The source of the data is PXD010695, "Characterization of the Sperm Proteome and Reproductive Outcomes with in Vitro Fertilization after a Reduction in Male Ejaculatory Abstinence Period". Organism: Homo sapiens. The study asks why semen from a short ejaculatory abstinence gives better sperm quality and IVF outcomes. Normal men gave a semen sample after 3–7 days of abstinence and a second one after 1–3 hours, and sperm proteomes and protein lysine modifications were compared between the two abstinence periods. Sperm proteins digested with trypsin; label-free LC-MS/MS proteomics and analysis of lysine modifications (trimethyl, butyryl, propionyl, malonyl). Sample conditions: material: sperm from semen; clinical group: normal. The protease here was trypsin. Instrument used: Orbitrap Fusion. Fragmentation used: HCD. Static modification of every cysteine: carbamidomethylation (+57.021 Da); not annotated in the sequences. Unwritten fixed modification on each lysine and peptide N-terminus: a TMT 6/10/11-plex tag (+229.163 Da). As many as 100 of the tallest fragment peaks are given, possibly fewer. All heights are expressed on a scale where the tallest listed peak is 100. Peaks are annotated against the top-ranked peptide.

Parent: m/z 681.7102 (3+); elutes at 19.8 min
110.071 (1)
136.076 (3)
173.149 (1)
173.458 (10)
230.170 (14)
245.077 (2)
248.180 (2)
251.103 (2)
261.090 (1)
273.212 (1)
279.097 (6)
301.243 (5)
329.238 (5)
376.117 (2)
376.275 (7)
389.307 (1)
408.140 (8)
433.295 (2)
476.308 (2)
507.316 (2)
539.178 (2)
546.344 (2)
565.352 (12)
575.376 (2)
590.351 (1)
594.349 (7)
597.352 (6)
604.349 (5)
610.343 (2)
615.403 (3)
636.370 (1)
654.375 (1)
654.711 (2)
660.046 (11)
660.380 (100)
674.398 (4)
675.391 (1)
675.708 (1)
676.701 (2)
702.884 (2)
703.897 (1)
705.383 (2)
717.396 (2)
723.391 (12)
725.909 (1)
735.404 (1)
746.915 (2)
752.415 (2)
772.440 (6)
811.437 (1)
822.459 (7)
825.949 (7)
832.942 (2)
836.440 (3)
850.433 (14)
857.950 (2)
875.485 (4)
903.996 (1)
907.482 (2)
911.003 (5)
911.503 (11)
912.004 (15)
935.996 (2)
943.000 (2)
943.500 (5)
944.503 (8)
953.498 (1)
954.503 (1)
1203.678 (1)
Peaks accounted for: 660.380 = p-CH4SO+++, 850.433 = b5, 230.170 = tag ion, 565.352 = y6-CH4SO++, 376.275 = y1, 825.949 = y10-CH4SO++, 597.352 = y6++, 772.440 = y5-CH4SO, 604.349 = b6++, 329.238 = b1, 301.243 = a1, 836.440 = y5, 476.308 = b2, 575.376 = b3, 717.396 = b8++, 857.950 = y10++, 546.344 = y3-CH4SO, 610.343 = y3, 735.404 = b4, 675.708 = p-H2O+++, 675.391 = y4-CH4SO
Sequences that fit:
1) VFVCDKPESM[+15.9949]K - strong, 95%
PTMs: oxidation on M10
Explained intensity: 54%
Bond coverage: 8 of 10
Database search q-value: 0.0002
Source protein: Calmin (CLMN, Q96JQ2)
Taxon: Homo sapiens
Measured neutral mass: 2042.109 Da
Residues whose order the peaks leave open: P7-E8, S9-M10